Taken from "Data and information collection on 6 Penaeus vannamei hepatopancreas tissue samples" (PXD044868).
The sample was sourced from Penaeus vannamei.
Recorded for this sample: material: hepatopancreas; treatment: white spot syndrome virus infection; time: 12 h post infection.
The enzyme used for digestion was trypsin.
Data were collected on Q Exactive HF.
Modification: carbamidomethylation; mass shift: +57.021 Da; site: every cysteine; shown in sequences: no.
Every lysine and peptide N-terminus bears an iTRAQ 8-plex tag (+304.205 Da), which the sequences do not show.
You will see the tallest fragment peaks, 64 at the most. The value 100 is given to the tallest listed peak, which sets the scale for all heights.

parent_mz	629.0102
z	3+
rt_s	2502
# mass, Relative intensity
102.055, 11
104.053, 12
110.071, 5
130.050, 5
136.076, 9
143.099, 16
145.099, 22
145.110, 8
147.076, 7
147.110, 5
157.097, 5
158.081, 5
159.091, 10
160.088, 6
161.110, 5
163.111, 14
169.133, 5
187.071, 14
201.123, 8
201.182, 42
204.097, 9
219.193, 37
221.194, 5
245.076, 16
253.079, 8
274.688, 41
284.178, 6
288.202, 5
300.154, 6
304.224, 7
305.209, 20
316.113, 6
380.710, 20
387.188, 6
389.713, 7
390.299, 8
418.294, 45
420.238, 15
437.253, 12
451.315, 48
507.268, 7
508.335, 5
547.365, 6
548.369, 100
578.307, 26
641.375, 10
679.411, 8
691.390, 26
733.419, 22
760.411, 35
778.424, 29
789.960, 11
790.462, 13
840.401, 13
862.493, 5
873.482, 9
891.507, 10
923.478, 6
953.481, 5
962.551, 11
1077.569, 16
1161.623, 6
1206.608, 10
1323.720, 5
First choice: DSALSLADEMPK (99%)
Modified residues: only the fixed ones; Elemental formula: C67[13C]14H137N19[15N]2O27S; Error: -1.9 ppm; Intensity explained: 52%; Backbone bonds with an ion: 11 of 11; Protein match: Pre-mRNA-splicing factor RBM22 (C7M84_004070, A0A3R7P738); Organism: Penaeus vannamei; Precursor neutral mass: 1884.009 Da; Order not shown by the fragments: none
Peak assignments: 451.315: y1+; 548.369: y2+; 274.688: y2++; 679.411: y3+; 923.478: y5+; 420.238: b1+; 507.268: b2+; 578.307: b3+; 691.390: b4+; 778.424: b5+; 891.507: b6+; 962.551: b7+; 1077.569: b8+; 1206.608: b9+; 760.411: b5-H2O+; 187.071: internal-AD; 201.123: internal-LS; 245.076: internal-DE; 300.154: internal-LAD; 316.113: internal-ADE; 387.188: internal-SLAD; 102.055: E immonium; 104.053: M immonium; 305.209: intact tag